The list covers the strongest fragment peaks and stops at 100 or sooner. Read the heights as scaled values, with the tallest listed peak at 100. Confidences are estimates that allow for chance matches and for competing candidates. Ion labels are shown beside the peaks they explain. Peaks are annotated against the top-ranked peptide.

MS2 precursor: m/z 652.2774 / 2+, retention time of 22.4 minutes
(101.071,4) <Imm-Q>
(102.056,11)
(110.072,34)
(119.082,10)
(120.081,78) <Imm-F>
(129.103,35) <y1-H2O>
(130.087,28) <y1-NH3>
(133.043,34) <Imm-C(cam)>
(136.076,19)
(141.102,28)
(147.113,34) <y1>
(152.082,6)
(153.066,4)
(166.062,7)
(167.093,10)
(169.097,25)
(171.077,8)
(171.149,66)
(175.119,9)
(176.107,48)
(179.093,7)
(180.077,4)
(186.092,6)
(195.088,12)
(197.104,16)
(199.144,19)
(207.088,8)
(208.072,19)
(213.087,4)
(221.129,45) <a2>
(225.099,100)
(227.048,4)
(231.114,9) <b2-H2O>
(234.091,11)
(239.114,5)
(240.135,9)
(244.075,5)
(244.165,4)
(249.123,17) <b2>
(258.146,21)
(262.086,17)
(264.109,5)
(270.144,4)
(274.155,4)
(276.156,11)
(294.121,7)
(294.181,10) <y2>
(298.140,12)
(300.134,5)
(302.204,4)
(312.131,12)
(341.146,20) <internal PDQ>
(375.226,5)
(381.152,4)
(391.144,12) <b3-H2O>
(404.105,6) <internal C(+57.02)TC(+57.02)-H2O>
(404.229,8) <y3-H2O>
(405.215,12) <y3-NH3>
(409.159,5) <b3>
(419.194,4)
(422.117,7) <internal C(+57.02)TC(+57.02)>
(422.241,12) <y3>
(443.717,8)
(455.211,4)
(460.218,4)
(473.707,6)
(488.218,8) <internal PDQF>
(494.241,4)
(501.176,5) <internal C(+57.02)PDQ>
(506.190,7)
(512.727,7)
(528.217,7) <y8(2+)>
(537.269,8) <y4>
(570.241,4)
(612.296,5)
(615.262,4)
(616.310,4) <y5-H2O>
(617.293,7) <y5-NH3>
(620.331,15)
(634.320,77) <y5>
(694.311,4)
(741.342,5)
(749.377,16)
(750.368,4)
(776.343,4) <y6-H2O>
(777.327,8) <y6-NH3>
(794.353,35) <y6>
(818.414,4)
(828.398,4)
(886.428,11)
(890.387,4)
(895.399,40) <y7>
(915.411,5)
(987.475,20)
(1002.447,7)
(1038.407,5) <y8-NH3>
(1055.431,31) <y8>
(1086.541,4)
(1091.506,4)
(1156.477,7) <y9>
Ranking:
  FTC(+57.02)TC(+57.02)PDQFK 99%
Chemical formula: C56H82N14O18S2
Mass error: +2.3 ppm
Bonds covered: 9 of 9
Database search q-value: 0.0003
Measured neutral mass: 1302.540 Da
Residues the ladder does not order: none

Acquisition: The sample analysed here came from Ursus arctos arctos. Experimental condition: material: blood plasma (EDTA); extract: 50K MWCO filter permeate. Digestion protease: trypsin. Instrument: Q Exactive HF, HCD.